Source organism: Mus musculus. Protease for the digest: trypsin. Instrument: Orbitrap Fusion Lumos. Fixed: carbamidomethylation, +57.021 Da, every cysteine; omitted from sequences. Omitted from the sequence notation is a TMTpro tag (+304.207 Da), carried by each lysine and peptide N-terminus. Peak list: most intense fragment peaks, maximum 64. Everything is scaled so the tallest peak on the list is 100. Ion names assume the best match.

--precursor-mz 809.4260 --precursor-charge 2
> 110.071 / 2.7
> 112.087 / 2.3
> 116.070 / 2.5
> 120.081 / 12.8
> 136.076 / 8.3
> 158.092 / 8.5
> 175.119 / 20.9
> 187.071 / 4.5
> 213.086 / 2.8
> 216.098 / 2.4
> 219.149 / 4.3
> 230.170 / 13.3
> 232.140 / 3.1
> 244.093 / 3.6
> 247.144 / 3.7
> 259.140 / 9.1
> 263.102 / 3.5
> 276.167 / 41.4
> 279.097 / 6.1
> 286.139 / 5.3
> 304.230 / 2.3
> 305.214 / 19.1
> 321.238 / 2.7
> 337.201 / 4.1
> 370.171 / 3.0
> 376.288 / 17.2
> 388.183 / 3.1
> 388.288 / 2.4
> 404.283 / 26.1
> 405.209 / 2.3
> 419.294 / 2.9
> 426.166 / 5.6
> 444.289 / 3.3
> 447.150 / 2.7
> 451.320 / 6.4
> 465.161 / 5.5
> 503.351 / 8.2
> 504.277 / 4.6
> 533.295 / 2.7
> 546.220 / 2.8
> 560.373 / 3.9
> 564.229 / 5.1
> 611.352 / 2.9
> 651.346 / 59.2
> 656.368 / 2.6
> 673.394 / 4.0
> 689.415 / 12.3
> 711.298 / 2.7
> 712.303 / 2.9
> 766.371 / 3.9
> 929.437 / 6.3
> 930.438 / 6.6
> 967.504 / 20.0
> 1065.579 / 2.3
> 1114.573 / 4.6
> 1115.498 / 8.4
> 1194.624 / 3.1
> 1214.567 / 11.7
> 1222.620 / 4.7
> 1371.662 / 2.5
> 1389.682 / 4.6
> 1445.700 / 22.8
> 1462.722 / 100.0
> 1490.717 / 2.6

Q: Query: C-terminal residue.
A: Arginine (R)

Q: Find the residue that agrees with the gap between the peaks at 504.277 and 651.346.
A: For a gap of 147.069, the match is phenylalanine (F), with residue mass 147.068.

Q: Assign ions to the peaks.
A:
112.09  immonium R-NH3
120.08  immonium F
136.08  immonium Y
158.09  y1-NH3
175.12  y1
187.07  int(GE)
219.15  int(FV-CO)
247.14  int(FV)
259.14  y2-NH3
263.10  int(DF)
276.17  y2
279.10  int(YD)
286.14  int(VGE)
305.21  intact tag
376.29  a1
388.18  y3-NH3
404.28  b1
405.21  y3
426.17  int(YDF)
465.16  int(GEYD)
503.35  b2
504.28  y4
560.37  b3
651.35  y5
689.42  b4
766.37  y6
929.44  y7
930.44  y7 13C
967.50  b6
1114.57  b7
1115.50  y9
1214.57  y10

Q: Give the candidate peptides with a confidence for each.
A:
- VVGEYDFVETR 99%

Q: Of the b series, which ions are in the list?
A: b1, b2, b3, b4, b6 and b7.

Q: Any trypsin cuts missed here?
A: No, none.

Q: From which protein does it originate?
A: Puromycin-sensitive aminopeptidase (Npepps, Q11011), residues 250 to 260.

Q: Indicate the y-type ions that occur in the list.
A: y1, y2, y3, y4, y5, y6, y7, y9 and y10.